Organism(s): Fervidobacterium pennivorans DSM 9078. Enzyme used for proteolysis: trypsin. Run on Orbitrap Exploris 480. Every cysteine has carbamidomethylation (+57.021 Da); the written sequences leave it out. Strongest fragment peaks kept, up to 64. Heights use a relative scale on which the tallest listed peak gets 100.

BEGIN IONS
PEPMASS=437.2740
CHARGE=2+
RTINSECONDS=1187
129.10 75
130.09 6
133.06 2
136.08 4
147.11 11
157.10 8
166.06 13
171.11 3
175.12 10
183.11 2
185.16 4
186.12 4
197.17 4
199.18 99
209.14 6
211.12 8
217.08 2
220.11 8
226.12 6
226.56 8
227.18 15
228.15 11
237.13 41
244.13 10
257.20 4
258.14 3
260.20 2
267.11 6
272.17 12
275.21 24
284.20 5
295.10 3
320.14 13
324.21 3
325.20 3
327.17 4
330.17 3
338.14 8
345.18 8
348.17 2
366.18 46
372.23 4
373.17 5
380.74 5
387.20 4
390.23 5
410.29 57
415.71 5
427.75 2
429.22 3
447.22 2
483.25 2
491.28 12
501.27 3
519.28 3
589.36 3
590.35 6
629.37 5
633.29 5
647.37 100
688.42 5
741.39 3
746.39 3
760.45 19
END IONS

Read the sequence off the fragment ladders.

Precursor record: m/z 437.2740 | charge 2+ | neutral mass 872.533 Da.

y ladder (C-terminus first), start = water + proton (19.018):
y1 147.11: +128.09 = K
y2 275.21: +128.10 = K
y3 390.23: +115.02 = D
y4 491.28: +101.05 = T
y5 590.35: +99.07 = V
y6 647.37: +57.02 = G
y7 760.45: +113.08 = L/I
Gap between the last y ion and the whole peptide (MH+): 113.09 = L/I

b ions in order from the N-terminus, measured from a proton (1.007):
b2 227.18: +226.17 = tentatively L/I + L/I
b3 284.20: +57.02 = G

The matching sequence is LIGVTDKK, which has a calculated mass of 872.533 Da. Note that the steps do not separate L from I.

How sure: 99%
Explained peaks: 129.10 y1-18; 130.09 y1-17; 147.11 y1; 157.10 int GV; 171.11 int IG; 199.18 a2; 217.08 int TD; 227.18 b2; 244.13 int DK; 257.20 y2-18; 258.14 int GVT; 275.21 y2; 284.20 b3; 327.17 int TDK-18; 345.18 int TDK; 372.23 y3-18; 373.17 int GVTD; 380.74 y7^2; 390.23 y3; 491.28 y4; 590.35 y5; 629.37 y6-18; 647.37 y6; 760.45 y7